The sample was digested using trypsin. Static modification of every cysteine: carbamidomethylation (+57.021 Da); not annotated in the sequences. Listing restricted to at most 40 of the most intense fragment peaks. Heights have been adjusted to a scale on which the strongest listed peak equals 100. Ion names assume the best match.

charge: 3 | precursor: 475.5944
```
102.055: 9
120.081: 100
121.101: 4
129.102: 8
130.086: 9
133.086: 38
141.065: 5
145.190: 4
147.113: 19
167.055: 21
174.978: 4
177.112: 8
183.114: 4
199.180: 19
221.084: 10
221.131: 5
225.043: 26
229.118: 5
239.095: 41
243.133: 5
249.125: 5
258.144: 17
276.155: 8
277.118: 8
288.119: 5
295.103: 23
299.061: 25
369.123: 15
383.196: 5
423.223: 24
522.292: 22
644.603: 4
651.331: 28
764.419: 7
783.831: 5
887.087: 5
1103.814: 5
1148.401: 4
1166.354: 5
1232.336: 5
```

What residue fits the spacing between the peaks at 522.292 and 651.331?
Gap 129.039: glutamate (E), residue mass 129.043.

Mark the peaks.
147.113 y1
276.155 y2
423.223 y3
522.292 y4
651.331 y5
764.419 y6
129.102 y1-H2O
130.086 y1-NH3
258.144 y2-H2O
199.180 a2
229.118 int. EV
243.133 int. IE
249.125 int. TF
277.118 int. FE
288.119 int. GET
102.055 E immonium
120.081 F immonium

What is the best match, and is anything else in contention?
IIGETFIEVFEK [0.99]